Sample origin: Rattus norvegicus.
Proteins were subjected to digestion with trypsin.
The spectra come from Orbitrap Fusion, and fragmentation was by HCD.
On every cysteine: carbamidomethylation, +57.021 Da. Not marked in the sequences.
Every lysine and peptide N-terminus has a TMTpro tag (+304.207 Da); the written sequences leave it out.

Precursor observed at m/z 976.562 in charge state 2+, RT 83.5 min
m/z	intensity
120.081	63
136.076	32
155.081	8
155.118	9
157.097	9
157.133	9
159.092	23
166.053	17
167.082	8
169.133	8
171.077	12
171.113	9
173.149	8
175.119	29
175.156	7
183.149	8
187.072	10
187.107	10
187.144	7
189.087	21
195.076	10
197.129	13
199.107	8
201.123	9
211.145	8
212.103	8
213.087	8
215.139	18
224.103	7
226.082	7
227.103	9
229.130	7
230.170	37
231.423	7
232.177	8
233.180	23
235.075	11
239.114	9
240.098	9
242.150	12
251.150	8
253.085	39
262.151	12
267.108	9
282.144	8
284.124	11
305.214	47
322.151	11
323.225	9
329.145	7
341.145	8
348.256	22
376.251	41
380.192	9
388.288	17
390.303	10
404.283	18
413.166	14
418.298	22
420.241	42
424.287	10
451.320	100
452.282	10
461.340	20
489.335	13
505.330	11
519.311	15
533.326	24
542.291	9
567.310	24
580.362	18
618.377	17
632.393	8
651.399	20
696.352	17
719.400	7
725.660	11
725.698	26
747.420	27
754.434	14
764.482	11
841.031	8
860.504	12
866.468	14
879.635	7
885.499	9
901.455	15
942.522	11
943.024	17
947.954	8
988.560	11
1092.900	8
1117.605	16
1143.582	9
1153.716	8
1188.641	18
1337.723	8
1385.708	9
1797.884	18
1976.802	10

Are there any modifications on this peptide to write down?
No, none.

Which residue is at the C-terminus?
That is lysine (K).

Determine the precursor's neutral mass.
In daltons, 1951.109, from (m/z − 1.00728) × 2.

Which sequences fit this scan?
ALEELQEALAEK
Probability correct: 0.99

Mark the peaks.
[(451.320, "y(1) +K"), (580.362, "y(2) +E"), (651.399, "y(3) +A"), (764.482, "y(4) +L"), (376.251, "b(1) +A"), (489.335, "b(2) +L"), (618.377, "b(3) +E"), (747.420, "b(4) +E"), (860.504, "b(5) +L"), (988.560, "b(6) +Q"), (1117.605, "b(7) +E"), (1188.641, "b(8) +A"), (348.256, "a(1)"), (461.340, "a(2)"), (329.145, "int. QEA"), (305.214, "whole tag")]

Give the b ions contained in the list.
b1, b2, b3, b4, b5, b6, b7 and b8.

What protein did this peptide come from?
Hook microtubule-tethering protein 1 (Hook1, A0ABK0LH30), residues 188 to 199; number of other genes with the same peptide: 1.